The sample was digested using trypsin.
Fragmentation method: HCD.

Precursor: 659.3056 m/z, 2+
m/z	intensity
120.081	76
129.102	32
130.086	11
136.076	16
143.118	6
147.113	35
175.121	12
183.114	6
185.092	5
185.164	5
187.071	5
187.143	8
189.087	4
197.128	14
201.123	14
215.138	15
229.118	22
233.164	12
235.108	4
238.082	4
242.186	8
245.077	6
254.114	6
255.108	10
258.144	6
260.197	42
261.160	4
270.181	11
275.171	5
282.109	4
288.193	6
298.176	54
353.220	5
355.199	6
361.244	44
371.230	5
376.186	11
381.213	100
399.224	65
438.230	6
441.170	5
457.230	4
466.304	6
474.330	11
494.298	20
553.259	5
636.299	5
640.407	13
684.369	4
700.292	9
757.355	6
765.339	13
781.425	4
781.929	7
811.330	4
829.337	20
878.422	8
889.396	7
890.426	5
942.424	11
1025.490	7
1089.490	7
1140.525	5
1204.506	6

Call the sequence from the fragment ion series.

The 2+ precursor ion, m/z 659.3056, has neutral mass 1316.597 Da.

The y ladder begins at 19.018 (water plus a proton) and is read from the C-terminus:
y1 147.113: +128.095 = K
y2 275.171: +128.058 = Q
y3 438.230: +163.059 = Y
y4 553.259: +115.029 = D
y5 700.292: +147.033 = M(+15.99)
y6 829.337: +129.045 = E
y7 942.424: +113.087 = L/I
y8 1089.490: +147.066 = F
y9 1204.506: +115.016 = D
Last y -> MH+ (whole peptide): 113.10 = L/I

From the N-terminus, the b series, with one proton (1.007) as its origin:
b2 229.118: +228.111 = possibly D + L/I, or E + V, or M + P (order not shown)
b3 376.186: +147.068 = F
b 765.339: +389.153 = a gap (residues unknown)

Peptide: LDFLEM[+15.9949]DYQK | calculated mass: 1316.596 Da. Telling L from I takes more than these masses.

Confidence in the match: secure, 99%
Peak assignments: 120.081 = imm. F, 129.102 = y1-18, 130.086 = y1-17, 136.076 = imm. Y, 147.113 = y1, 201.123 = a2, 229.118 = b2, 258.144 = y2-17, 275.171 = y2, 376.186 = b3, 438.230 = y3, 553.259 = y4, 636.299 = y5-64, 700.292 = y5, 765.339 = b6, 811.330 = y6-18, 829.337 = y6, 878.422 = y7-64, 942.424 = y7, 1025.490 = y8-64, 1089.490 = y8, 1140.525 = y9-64, 1204.506 = y9